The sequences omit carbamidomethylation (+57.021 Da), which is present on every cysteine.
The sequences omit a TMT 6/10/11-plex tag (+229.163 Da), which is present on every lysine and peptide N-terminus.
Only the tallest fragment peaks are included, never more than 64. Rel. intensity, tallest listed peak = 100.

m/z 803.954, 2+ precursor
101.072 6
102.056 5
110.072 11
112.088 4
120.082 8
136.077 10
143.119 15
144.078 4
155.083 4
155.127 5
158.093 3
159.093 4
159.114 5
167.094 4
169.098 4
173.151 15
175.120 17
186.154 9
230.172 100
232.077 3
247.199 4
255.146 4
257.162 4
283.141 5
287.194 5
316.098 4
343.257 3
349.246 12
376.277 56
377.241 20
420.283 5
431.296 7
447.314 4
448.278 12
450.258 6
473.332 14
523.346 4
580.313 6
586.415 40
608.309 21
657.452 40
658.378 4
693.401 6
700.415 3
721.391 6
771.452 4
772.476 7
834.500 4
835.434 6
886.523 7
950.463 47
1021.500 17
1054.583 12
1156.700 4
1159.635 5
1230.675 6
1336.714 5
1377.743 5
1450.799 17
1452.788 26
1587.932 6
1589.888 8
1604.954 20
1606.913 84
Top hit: FACINDAPIK
Probability: 99%
Close rivals: -
Chemical formula: C67[13C]8H121N15[15N]2O19S | Calculated mass: 1605.8954 Da | Bonds covered: 8 of 9 | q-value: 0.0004 | From protein: Nuclear transport factor 2 family protein (H16_B1095, Q0K288) | Observed mass: 1605.893 Da | Order not fixed by the main ion series: P8-I9
Assigned peaks: y1 376.28, y3 586.42, y4 657.45, y5 772.48, y6 886.52, y8 1159.64, y9 1230.68, b1 377.24, b2 448.28, b3 608.31, b4 721.39, b5 835.43, b6 950.46, b7 1021.50, a1 349.25, a2 420.28, a4 693.40, p 1606.91, immonium F 120.08, intact tag 230.17

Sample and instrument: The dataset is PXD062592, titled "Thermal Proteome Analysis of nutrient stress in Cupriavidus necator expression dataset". Species: Cupriavidus necator H16. Cells lysed in urea or heated over a 30–100 °C gradient then lysed; tryptic digestion, TMT-10plex labelling for thermal profiling; nano-LC C18, 300 min gradient; Q Exactive positive mode, top-12 DDA HCD; MaxQuant search. The sample: strain: H16; material: cells. Proteins were subjected to digestion with trypsin. MS/MS acquired on Q Exactive. Peaks come from MaxQuant's processed lists, in which most multiply charged fragments are given as 1+.